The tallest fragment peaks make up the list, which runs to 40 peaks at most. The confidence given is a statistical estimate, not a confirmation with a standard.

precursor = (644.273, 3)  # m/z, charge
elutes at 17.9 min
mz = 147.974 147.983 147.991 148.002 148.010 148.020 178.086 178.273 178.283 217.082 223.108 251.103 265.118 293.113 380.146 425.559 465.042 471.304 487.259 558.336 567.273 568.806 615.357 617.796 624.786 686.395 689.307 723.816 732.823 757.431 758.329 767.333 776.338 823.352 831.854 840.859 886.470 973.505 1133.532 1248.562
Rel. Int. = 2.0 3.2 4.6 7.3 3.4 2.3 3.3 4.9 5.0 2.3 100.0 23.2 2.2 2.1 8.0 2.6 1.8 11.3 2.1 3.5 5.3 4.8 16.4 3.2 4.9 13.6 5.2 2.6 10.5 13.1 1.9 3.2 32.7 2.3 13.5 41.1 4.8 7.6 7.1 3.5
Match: SYESSEDC[Carbamidomethyl]SEAAGSPARK, 0.99
Theoretical neutral mass: 1929.8010 Da
Intensity explained: 87%
Bond coverage: 13 of 17
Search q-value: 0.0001
Protein match: RNA demethylase ALKBH5 (ALKBH5, Q6P6C2)
Location: 371-388
Species: Homo sapiens
Residues the ladder does not order: S1-Y2, P15-K18
Peak identities: 217.082 int ES, 223.108 a2, 251.103 b2, 265.118 int YE-CO, 293.113 int YE, 380.146 b3, 471.304 y4, 487.259 y10²⁺, 558.336 y5, 567.273 y11²⁺, 615.357 y6, 624.786 y12²⁺, 686.395 y7, 689.307 y13²⁺, 723.816 y14-H2O²⁺, 732.823 y14²⁺, 757.431 y8, 767.333 y15-H2O²⁺, 776.338 y15²⁺, 831.854 y16-H2O²⁺, 840.859 y16²⁺, 886.470 y9, 973.505 y10, 1133.532 y11, 1248.562 y12

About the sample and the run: Species in the dataset: Homo sapiens and Mus musculus. Conditions of this sample: genotype: JMJD5 wild type. Proteins were subjected to digestion with trypsin. Instrument = Orbitrap Fusion Lumos; fragmentation = HCD.